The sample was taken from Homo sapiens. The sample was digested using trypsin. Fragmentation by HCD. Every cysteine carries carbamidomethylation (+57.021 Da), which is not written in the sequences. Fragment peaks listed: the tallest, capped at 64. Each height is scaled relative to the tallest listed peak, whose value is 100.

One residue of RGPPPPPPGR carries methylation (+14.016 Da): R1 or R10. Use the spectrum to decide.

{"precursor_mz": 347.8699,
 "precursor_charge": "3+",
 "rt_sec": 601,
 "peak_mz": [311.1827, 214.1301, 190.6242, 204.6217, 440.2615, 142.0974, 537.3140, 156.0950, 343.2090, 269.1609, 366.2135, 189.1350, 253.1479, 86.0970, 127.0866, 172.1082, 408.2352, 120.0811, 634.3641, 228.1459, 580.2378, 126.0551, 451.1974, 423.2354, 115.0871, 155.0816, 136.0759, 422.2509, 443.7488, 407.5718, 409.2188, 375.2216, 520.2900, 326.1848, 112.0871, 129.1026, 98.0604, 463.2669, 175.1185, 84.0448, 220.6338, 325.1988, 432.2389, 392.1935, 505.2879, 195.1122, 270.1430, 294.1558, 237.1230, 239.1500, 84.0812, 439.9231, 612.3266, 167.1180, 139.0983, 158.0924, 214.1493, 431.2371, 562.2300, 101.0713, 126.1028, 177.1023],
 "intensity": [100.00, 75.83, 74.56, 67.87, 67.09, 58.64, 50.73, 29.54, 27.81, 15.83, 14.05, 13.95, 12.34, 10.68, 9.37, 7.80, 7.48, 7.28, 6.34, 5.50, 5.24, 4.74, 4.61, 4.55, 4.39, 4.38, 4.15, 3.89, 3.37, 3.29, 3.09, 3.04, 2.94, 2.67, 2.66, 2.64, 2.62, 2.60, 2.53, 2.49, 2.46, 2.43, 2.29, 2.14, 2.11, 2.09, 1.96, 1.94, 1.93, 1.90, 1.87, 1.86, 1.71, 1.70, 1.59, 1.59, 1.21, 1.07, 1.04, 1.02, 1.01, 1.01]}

Evidence: b4^2 at 204.6217, b2 at 214.1301 and b3 at 311.1827. Fits R10. Does not fit R1. The site is R10, that is, RGPPPPPPGR(+14.02).

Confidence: very high, 99%
Assigned peaks:
112.0871 → Imm-R-NH3
127.0866 → int(GP-CO)
155.0816 → int(GP)
156.0950 → b3^2
167.1180 → int(PP-CO)
172.1082 → y3^2
189.1350 → y1
195.1122 → int(PP)
204.6217 → b4^2
214.1301 → b2
220.6338 → y4^2
228.1459 → y2-H2O
253.1479 → b5^2
269.1609 → y5^2
294.1558 → b3-NH3
311.1827 → b3
325.1988 → y3-H2O
326.1848 → y3-NH3
343.2090 → y3
366.2135 → y7^2
408.2352 → b4
422.2509 → y4-H2O
423.2354 → y4-NH3
440.2615 → y4
505.2879 → b5
520.2900 → y5-NH3
537.3140 → y5
634.3641 → y6